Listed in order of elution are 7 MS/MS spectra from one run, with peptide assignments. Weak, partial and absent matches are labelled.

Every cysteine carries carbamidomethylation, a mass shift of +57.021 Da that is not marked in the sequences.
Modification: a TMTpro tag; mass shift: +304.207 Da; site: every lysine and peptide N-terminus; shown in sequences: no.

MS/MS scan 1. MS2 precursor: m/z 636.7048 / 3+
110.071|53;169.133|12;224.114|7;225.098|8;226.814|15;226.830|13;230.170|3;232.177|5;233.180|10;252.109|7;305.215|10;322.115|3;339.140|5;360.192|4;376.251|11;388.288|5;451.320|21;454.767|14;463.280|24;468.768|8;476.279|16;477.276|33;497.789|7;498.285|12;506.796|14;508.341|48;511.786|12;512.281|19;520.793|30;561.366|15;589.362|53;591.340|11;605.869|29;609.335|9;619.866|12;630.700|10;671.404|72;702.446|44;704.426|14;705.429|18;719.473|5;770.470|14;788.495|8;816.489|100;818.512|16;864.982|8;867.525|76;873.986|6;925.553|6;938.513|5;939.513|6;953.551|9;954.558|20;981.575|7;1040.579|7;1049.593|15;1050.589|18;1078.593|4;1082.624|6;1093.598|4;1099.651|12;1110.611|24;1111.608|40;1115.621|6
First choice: NGLINHSPVYGK at M+1 (secure, 99%)
Interpreted peaks:
b5	816.489
y5	867.525
y3	671.404
imm H	110.071
b3	589.362
y2	508.341
b4	702.446
b6 2+	477.276
b7 2+	520.793
y1	451.320
y6	954.558
b7-NH3 2+	512.281
b2	476.279
a3	561.366
y4	770.470
b7-H2O 2+	511.786
cleaved tag	305.215
p-NH3 3+	630.700
b6	953.551
a5	788.495
b6-NH3 2+	468.768
int(HS)	225.098
int(NH)	252.109
int(NH-CO)	224.114
b7	1040.579
a6	925.553
int(NHS)	339.140
int(PVY)	360.192

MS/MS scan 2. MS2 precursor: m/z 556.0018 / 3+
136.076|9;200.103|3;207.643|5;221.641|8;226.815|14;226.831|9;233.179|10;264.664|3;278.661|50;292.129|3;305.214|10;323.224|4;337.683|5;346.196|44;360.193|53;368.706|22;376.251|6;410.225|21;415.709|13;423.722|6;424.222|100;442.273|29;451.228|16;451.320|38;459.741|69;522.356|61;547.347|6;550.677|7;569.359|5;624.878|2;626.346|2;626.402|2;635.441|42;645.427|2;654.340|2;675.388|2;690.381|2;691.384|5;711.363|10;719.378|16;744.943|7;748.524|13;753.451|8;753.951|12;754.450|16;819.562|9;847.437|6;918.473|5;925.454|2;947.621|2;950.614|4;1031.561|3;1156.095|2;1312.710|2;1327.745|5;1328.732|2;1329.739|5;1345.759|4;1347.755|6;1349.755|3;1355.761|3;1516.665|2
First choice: HNYQALLAK (secure, 99%)
Interpreted peaks:
b4 2+	424.222
b5 2+	459.741
y2	522.356
b3 2+	360.193
b2 2+	278.661
y3	635.441
y1	451.320
b1	442.273
b5-NH3 2+	451.228
b3	719.378
b4-NH3 2+	415.709
y4	748.524
cleaved tag	305.214
y5	819.562
imm Y	136.076
b1 2+	221.641
b4	847.437
a3	691.384
b5	918.473
int(QA)	200.103
b6	1031.561
int(YQ)	292.129
y6	947.621

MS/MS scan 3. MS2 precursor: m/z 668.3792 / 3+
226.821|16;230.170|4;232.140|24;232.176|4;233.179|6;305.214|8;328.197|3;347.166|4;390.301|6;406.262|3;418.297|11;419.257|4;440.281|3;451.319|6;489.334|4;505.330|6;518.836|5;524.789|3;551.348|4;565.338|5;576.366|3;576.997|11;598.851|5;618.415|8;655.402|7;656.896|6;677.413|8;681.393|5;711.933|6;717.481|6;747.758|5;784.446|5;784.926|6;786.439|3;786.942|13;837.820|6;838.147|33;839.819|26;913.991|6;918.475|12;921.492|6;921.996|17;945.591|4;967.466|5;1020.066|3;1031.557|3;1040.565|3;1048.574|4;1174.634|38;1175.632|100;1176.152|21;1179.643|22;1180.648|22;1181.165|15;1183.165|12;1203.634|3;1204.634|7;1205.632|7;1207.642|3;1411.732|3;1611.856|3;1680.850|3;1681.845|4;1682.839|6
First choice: LKADCLLYAN[+0.9840]GR (probable, 85%)
Interpreted peaks:
y2	232.140
b1	418.297
cleaved tag	305.214
a1	390.301
b7 2+	711.933
y8	967.466
b5 2+	598.851
b4 2+	518.836
y3	347.166

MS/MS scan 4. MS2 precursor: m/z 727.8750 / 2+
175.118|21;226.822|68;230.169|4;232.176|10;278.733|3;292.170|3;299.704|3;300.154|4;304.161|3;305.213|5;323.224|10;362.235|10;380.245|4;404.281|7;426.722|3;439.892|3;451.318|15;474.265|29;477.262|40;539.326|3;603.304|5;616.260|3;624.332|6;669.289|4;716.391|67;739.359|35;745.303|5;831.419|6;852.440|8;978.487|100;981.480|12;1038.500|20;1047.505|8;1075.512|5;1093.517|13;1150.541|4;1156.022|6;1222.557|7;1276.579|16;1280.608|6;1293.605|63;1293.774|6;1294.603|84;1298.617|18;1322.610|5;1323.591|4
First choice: GN[+0.9840]FDLEGLER (secure, 99%)
Interpreted peaks:
y8	978.487
y6	716.391
b2	477.262
b4	739.359
y4	474.265
y1	175.118
b7	1038.500
y9	1093.517
b6	981.480
b1	362.235
b5	852.440
b3	624.332
y7	831.419
cleaved tag	305.213
y5	603.304
y9-H2O	1075.512
int(LEG)	300.154
y2	304.161

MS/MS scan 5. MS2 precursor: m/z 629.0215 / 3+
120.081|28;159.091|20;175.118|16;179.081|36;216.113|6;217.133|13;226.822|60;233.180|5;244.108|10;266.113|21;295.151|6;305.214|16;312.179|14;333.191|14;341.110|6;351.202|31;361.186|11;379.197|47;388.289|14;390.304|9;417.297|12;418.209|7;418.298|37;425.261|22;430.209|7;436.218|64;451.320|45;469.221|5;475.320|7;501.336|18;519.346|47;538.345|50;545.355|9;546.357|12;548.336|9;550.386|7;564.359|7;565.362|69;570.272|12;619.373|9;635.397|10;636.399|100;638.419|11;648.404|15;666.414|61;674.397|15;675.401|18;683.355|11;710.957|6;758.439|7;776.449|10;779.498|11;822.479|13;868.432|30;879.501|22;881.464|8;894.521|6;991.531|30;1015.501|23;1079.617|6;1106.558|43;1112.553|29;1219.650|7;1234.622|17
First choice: ITFIDGD[-18.0106]EGILLHR (uncertain, 55%); or ITFIDGDE[-18.0106]GILLHR (outside chance, 30%)
These differ only in where the modification sits.
Interpreted peaks for the leading candidate:
b3	666.414
y4	538.345
b2	519.346
y10	1106.558
b1	418.298
y9	991.531
imm F	120.081
y3	425.261
b2-H2O	501.336
b9	1234.622
cleaved tag	305.214
y1	175.118
b3-H2O	648.404
y2	312.179
b4	779.498
a3	638.419
a1	390.304
y11	1219.650
int(GD[-18.0106]EG)	341.110
b5	894.521
y2-NH3	295.151

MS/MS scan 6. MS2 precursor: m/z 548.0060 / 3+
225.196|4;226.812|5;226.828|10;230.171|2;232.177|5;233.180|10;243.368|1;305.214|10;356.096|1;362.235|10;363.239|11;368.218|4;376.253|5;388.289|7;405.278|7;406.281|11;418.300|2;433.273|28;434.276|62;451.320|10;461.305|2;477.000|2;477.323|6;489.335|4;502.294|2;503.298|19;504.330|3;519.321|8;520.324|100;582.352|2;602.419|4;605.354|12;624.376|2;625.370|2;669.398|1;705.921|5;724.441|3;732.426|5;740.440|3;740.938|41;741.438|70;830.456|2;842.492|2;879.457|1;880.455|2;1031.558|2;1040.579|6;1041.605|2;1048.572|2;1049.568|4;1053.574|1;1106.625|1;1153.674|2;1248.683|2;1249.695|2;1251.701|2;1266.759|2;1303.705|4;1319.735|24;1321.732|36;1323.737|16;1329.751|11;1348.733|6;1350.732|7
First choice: no reliable match

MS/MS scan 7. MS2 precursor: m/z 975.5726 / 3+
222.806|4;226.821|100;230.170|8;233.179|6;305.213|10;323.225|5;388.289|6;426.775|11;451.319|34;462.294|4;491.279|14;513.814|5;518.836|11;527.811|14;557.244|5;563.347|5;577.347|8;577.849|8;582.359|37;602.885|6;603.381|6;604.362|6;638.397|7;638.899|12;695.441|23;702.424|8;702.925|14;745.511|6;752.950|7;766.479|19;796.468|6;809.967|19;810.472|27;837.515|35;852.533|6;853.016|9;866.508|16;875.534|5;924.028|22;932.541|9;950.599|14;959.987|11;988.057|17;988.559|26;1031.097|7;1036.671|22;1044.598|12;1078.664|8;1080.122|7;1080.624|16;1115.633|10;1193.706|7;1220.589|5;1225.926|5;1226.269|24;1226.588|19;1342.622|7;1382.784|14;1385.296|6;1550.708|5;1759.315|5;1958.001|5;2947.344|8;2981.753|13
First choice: ADLKPAAQTNIN[+0.9840]QLAAIMK (probable, 90%); or ADLKPAAQTN[+0.9840]INQLAAIMK (outside chance, 10%)
These differ only in where the modification sits.
Interpreted peaks for the leading candidate:
y2	582.359
y5	837.515
y1	451.319
b10 2+ M+1	810.472
b13 2+ M+1	988.559
y3	695.441
b12 2+	924.028
b4	1036.671
b10 2+	809.967
y4	766.479
b13 2+	988.057
b11 2+	866.508
b15 2+ M+1	1080.624
y6	950.599
b2	491.279
b8 2+ M+1	702.925
b14 2+	1044.598
b4 2+	518.836
cleaved tag	305.213
b16 2+	1115.633
b8 2+	702.424
y7	1078.664
b9 2+	752.950
b15 2+	1080.122
b7 2+	638.397
b6 2+	602.885
b3	604.362

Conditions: Proteolysis: trypsin. Mass spectrometer used: Orbitrap Fusion Lumos.